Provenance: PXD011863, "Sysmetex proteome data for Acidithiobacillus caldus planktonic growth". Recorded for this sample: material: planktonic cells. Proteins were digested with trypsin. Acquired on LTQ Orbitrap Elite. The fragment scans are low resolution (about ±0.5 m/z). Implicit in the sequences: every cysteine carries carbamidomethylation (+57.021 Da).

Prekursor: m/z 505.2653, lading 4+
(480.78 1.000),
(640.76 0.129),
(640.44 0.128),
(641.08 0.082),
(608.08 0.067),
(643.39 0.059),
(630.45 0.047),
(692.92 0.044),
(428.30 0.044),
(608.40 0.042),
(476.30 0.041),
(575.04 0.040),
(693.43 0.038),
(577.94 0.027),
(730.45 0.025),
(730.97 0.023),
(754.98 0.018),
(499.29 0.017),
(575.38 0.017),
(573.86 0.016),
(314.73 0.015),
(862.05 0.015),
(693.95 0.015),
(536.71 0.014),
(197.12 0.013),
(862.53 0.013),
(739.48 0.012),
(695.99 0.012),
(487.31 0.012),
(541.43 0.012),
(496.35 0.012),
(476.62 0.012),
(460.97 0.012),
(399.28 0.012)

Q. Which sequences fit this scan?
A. VPVDVEAIHADLMSLSGHK (0.99)

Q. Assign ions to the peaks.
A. [(428.30, "y4"), (480.78, "b9 2+"), (575.04, "y16 3+"), (608.08, "y17 3+"), (630.45, "b12 2+"), (640.76, "y18 3+"), (730.45, "b14-H2O 2+")]

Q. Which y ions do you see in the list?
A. y4, y16, y17 and y18.